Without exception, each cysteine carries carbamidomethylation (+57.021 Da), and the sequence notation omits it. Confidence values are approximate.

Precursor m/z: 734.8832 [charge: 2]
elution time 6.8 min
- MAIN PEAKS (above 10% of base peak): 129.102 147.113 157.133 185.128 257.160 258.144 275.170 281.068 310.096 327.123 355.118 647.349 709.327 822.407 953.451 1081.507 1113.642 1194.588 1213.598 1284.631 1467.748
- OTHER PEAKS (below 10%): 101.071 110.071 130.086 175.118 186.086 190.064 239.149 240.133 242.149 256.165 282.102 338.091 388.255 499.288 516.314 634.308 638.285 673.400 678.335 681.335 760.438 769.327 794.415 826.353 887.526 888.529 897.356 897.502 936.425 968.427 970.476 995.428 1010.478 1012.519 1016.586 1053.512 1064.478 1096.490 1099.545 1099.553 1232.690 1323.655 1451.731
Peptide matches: {"LAANSDHLMQIQK": 0.99}
Mods: none
Molecular formula: C62H105N19O20S
Calculated monoisotopic mass: 1467.7504 Da
Precursor mass error: +1.0 ppm
Backbone bonds with an ion: 12 of 12
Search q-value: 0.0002
Explained peaks:
  147.113 y1
  275.170 y2
  388.255 y3
  516.314 y4
  647.349 y5
  760.438 y6
  897.502 y7
  1012.519 y8
  1099.553 y9
  1213.598 y10
  1284.631 y11
  678.335 y12++
  185.128 b2
  256.165 b3
  709.327 b7
  822.407 b8
  953.451 b9
  1081.507 b10
  1194.588 b11
  129.102 y1-H2O
  130.086 y1-NH3
  257.160 y2-H2O
  258.144 y2-NH3
  499.288 y4-NH3
  634.308 y11-NH3++
  936.425 b9-NH3
  1064.478 b10-NH3
  157.133 a2
  681.335 a7
  794.415 a8
  1053.512 a10
  186.086 int(AN)
  242.149 int(QI)
  101.071 immonium Q
  110.071 immonium H

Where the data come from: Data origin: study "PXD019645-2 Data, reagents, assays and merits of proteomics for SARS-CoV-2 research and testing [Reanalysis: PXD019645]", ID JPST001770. Proteolysis was carried out with trypsin. Spectrometer: Orbitrap Fusion Lumos.